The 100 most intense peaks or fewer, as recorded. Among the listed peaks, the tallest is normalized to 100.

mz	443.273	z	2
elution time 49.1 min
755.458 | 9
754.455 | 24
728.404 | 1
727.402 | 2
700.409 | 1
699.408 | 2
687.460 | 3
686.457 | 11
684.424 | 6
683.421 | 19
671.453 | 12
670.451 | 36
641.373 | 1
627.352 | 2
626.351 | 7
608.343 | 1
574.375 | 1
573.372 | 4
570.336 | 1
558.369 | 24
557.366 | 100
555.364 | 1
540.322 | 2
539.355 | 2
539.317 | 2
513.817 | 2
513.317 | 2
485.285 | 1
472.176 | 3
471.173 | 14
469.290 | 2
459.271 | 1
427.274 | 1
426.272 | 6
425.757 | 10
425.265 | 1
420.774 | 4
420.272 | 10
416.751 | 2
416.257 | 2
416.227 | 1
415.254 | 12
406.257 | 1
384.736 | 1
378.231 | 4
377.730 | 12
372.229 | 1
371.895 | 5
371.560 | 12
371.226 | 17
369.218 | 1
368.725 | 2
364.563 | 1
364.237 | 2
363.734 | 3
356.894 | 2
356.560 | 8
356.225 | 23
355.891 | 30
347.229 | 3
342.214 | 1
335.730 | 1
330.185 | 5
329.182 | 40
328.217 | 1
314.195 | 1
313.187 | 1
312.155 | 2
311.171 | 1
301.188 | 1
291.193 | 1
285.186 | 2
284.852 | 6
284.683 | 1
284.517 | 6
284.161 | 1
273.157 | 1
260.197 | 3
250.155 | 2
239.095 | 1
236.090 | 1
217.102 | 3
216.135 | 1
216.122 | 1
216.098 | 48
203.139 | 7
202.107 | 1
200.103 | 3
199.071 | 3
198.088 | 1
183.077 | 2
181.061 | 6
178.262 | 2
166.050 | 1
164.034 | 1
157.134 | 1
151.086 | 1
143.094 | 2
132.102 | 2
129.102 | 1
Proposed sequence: SQIPLSKI
Confidence in the match: confident
Also possible: none in contention
Modified residues: none | Explained intensity: 51% | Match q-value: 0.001 | Protein match: X-ray repair cross-complementing protein 5 (XRCC5, P13010) | Location: 526-533 | Observed mass: 884.531 Da
Ions assigned: y1 (132.102); b2-H2O (198.088); b2-NH3 (199.071); b2 (216.098); int(SK) (216.135); b2 isotope (217.102); y2 (260.197); a3 (301.188); b3-H2O (311.171); b3-NH3 (312.155); b3 (329.182); b3 isotope (330.185); y6++ (335.730); y3 (347.229); b7-H2O++ (368.725); b7-NH3++ (369.218); b7++ (377.730); b7++ isotope (378.231); int(PLSK) (426.272); int(PLSK) isotope (427.274); b5 (539.317); y5-H2O (539.355); b5 isotope (540.322); y5 (557.366); y5 isotope (558.369); b6-H2O (608.343); b6 (626.351); b6 isotope (627.352); y6 (670.451); y6 isotope (671.453)

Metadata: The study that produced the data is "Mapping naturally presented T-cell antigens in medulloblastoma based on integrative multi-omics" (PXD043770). The biological source of the sample is Homo sapiens. The sample: material: brain tumor tissue; clinical group: medulloblastoma; extract: HLA class I immunoprecipitation (W6/32). No enzymatic digestion preceded the measurement of these peptides. These are CID spectra acquired on Orbitrap Fusion Lumos.